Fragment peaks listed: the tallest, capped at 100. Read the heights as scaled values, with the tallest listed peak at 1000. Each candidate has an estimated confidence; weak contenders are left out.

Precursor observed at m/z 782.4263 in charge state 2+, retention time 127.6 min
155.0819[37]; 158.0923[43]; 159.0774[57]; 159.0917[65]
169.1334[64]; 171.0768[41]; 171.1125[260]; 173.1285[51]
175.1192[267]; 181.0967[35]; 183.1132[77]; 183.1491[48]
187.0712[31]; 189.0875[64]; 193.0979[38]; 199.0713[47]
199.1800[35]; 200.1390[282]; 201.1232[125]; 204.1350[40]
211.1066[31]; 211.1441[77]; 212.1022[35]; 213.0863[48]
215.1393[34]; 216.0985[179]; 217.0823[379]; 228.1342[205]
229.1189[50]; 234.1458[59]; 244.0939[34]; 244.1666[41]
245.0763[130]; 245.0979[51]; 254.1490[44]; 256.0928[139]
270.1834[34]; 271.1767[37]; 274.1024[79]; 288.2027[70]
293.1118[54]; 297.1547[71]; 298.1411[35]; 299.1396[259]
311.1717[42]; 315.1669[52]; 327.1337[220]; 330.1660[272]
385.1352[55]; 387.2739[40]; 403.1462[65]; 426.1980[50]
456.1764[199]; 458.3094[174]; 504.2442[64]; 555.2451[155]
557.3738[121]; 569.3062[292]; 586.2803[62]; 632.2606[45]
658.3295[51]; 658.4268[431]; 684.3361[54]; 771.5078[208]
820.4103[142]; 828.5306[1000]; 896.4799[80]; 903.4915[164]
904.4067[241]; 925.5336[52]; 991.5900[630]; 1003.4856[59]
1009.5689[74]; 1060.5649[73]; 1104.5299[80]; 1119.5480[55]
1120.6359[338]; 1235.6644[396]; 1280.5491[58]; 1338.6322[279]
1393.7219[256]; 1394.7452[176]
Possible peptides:
1. GIGTDEYGLTVAVLR, near certain, 99%
PTMs: none | Molecular formula: C69H114N18O23 | Calculated monoisotopic mass: 1562.8304 Da | Precursor mass error: +4.9 ppm | Explained intensity: 59% | Bond coverage: 13 of 14 | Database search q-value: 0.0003 | Source protein: Ca2+-dependent membrane-binding protein annexin (THAPSDRAFT_268316, B8BV10) | Position in protein: 263-277 | Observed mass: 1562.838 Da | Order not fixed by the main ion series: G1-I2
Annotated peaks:
m/z 158.0923: y(1)-NH3
m/z 159.0774: int GT
m/z 171.1125: b(2)
m/z 173.1285: int TV-CO
m/z 175.1192: y(1)
m/z 183.1132: int TV-H2O
m/z 189.0875: int TD-CO
m/z 199.0713: int TD-H2O
m/z 200.1390: a(3)
m/z 201.1232: int TV
m/z 215.1393: int LT
m/z 217.0823: int TD
m/z 228.1342: b(3)
m/z 245.0763: int DE
m/z 256.0928: int GTD-H2O
m/z 270.1834: int VAV
m/z 271.1767: y(2)-NH3
m/z 274.1024: int GTD
m/z 288.2027: y(2)
m/z 293.1118: int EY
m/z 311.1717: b(4)-H2O
m/z 387.2739: y(3)
m/z 403.1462: int GTDE
m/z 426.1980: b(5)-H2O
m/z 458.3094: y(4)
m/z 555.2451: b(6)-H2O
m/z 557.3738: y(5)
m/z 658.4268: y(6)
m/z 771.5078: y(7)
m/z 828.5306: y(8)
m/z 991.5900: y(9)
m/z 1120.6359: y(10)
m/z 1235.6644: y(11)
m/z 1393.7219: y(13)
Likely co-fragmented peptide: NISFTVWDVGGQDK (2+), giving b(3) 315.1669, y(5) 504.2442, y(9) 1003.4856, y(10) 1104.5299, b(10) 1119.5480, y(12) 1338.6322

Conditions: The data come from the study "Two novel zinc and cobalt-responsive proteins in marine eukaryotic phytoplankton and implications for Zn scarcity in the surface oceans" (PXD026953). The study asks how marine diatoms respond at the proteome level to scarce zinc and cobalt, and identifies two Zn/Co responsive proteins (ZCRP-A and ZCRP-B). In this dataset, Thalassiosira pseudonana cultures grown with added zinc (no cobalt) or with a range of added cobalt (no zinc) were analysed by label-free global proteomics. Sample conditions: organism: Thalassiosira pseudonana; strain: CCMP1335; material: whole cells; treatment: cobalt added (no zinc); time: log phase; medium: EDTA-buffered trace metal seawater medium. Proteins were subjected to digestion with trypsin. Measured on Q Exactive.